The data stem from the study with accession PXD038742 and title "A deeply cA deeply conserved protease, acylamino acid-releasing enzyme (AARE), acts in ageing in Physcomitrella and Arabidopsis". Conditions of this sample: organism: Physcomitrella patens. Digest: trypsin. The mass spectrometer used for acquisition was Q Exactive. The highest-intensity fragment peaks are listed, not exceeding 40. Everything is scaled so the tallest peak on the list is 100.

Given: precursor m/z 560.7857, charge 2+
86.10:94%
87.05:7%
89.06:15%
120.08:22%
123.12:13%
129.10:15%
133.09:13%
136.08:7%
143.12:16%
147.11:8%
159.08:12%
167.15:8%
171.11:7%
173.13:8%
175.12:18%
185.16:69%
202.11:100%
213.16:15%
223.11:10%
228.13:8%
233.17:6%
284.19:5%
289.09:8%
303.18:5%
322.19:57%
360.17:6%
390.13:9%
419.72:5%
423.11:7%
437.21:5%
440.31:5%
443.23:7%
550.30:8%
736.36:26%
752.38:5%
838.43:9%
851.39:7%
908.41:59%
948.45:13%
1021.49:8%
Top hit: VLGDGELDFR, probability 99%
Intensity explained: 57%; Cleavages seen: 8 of 9; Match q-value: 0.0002; Protein match: Large ribosomal subunit protein uL15/eL18 domain-containing protein (PHYPA_024934, A0A2K1IUN4); Position in protein: 190-199; Measured neutral mass: 1119.557 Da
Marked peaks: 86.10 = immonium L/I | 120.08 = immonium F | 143.12 = int(LG-28) | 171.11 = int(LG) | 175.12 = y1 | 185.16 = a2 | 213.16 = b2 | 322.19 = y2 | 360.17 = y6-17^2 | 437.21 = y3 | 550.30 = y4 | 736.36 = y6 | 851.39 = y7 | 908.41 = y8 | 1021.49 = y9